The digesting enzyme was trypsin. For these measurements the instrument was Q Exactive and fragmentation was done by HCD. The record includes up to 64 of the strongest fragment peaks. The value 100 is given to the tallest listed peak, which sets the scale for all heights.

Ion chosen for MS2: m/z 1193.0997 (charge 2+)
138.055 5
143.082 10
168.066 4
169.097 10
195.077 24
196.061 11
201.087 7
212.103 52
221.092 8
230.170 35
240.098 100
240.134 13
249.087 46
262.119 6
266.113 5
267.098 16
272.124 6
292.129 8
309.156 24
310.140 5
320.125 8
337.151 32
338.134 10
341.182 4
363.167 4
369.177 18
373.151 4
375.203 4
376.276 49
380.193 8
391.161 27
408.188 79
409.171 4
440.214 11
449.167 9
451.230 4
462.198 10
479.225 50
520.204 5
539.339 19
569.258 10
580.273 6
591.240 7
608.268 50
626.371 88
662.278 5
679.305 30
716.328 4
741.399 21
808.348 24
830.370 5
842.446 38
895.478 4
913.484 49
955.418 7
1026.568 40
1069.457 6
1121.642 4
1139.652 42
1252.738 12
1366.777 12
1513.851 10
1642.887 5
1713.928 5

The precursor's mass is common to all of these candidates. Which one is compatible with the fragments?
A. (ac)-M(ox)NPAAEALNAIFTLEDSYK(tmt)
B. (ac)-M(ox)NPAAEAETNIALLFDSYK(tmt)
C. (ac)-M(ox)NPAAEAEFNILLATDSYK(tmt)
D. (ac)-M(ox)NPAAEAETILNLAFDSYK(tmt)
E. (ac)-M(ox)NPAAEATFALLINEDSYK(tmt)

C. Looking at matched b and y ions, we get 6 for A, 7 for B, 13 for C, 7 for D and 6 for E.

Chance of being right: 99%
Marked peaks:
230.17: tag ion
240.10: b(2)-CH4SO
240.13: int. PAA
272.12: int. AAE
337.15: b(3)-CH4SO
369.18: int. PAAE
373.15: a(3)
375.20: int. FNI
376.28: y(1)
391.16: int. EFN
408.19: b(4)-CH4SO
440.21: int. PAAEA
462.20: int. AEFN
479.23: b(5)-CH4SO
539.34: y(2)
569.26: int. PAAEAE
608.27: b(6)-CH4SO
626.37: y(3)
679.31: b(7)-CH4SO
741.40: y(4)
808.35: b(8)-CH4SO
842.45: y(5)
895.48: y(6)-H2O
913.48: y(6)
955.42: b(9)-CH4SO
1026.57: y(7)
1069.46: b(10)-CH4SO
1121.64: y(8)-H2O
1139.65: y(8)
1252.74: y(9)
1366.78: y(10)
1513.85: y(11)
1642.89: y(12)
1713.93: y(13)